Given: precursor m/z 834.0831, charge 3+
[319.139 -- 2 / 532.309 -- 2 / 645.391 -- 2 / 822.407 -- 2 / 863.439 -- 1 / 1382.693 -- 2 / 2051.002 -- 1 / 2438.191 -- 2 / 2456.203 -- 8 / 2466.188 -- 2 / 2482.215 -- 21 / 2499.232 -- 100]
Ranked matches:
* NGFIQSLKDDPSQSTNVLGEAKK + an aluminium ion in place of three protons (+23.958 Da) (site open) - 40%
* anything else - 60%
Precursor neutral mass: 2499.227 Da
Identified fragments:
[319.139 -- 2 [b3] / 532.309 -- 2 [y5] / 645.391 -- 2 [y6] / 822.407 -- 2 [none] / 863.439 -- 1 [none] / 1382.693 -- 2 [none] / 2051.002 -- 1 [y19-H2O] / 2438.191 -- 2 [none] / 2456.203 -- 8 [none] / 2466.188 -- 2 [none] / 2482.215 -- 21 [none] / 2499.232 -- 100 [none]]

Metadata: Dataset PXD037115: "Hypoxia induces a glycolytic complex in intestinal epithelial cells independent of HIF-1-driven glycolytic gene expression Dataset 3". Derived from Homo sapiens. Recorded for this sample: strain: Caco-2; material: cells. Protease used: trypsin. The experiment used Q Exactive as its mass spectrometer. Fragment peaks have been charge-reduced to 1+ wherever their charge could be determined.